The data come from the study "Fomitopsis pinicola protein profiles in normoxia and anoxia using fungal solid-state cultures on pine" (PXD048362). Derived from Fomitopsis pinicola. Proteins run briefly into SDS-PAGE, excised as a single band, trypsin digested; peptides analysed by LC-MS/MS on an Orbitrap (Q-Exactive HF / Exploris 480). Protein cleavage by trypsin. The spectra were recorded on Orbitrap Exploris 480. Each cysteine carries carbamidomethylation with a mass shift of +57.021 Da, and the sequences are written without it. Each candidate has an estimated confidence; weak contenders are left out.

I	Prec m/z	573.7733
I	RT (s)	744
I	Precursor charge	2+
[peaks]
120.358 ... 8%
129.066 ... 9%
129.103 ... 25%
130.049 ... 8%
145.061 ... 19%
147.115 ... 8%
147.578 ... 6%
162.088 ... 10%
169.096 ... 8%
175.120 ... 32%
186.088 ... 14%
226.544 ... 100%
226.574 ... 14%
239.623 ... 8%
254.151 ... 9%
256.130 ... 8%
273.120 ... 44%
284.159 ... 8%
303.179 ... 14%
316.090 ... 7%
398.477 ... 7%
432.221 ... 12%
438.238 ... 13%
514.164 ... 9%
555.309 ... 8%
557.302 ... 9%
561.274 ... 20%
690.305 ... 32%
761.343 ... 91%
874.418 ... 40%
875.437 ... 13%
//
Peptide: SGQLAEEEQR
Confidence in the match: high, 99%
Mods: none
Chemical formula: C45H75N15O20
Calculated monoisotopic mass: 1145.5313 Da
Explained intensity: 42%
Bonds covered: 7 of 9
Measured neutral mass: 1145.532 Da
Order not fixed by the main ion series: S1-G2
What each peak is: [(175.120, "y1"), (303.179, "y2"), (432.221, "y3"), (690.305, "y5"), (761.343, "y6"), (145.061, "b2"), (273.120, "b3"), (186.088, "int GQ")]